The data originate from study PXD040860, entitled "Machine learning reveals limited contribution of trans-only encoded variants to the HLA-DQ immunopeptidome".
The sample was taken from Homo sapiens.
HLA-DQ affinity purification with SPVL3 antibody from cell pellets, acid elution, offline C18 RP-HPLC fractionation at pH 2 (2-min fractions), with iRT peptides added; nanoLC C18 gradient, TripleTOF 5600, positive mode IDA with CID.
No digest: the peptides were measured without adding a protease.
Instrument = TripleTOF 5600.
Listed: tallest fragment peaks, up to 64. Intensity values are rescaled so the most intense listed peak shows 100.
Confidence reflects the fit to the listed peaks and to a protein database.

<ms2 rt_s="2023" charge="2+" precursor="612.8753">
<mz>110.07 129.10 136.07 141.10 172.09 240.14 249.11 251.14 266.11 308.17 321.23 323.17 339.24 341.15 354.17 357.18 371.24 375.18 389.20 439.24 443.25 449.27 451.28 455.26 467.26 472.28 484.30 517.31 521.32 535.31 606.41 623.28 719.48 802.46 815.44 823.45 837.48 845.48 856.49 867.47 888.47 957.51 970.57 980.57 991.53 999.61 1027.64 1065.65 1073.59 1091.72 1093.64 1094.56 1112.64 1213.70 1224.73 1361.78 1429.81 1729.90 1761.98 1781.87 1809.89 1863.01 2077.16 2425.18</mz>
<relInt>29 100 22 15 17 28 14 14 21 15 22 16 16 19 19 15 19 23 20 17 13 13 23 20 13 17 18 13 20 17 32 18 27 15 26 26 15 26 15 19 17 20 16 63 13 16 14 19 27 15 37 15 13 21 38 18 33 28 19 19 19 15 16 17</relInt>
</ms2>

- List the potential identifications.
  KPLPGIIM(+15.99)GGIL
Reliability: 99%

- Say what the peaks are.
  980.57 [b_10]; 1093.64 [b_11]; 606.41 [b_6]; 719.48 [b_7]; 321.23 [b_3-H2O]; 1065.65 [a_11]; 339.24 [b_3]; 999.61 [y_10]

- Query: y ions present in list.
  y10.

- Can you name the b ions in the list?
  b3, b6, b7, b10 and b11.

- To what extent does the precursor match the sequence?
  m/z (calc) = 612.8729; error = +4.0 ppm.

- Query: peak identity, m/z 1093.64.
  What appears at m/z 1093.64 is b_11, namely the first 11 residues (KPLPGIIMGGI), charge 1+.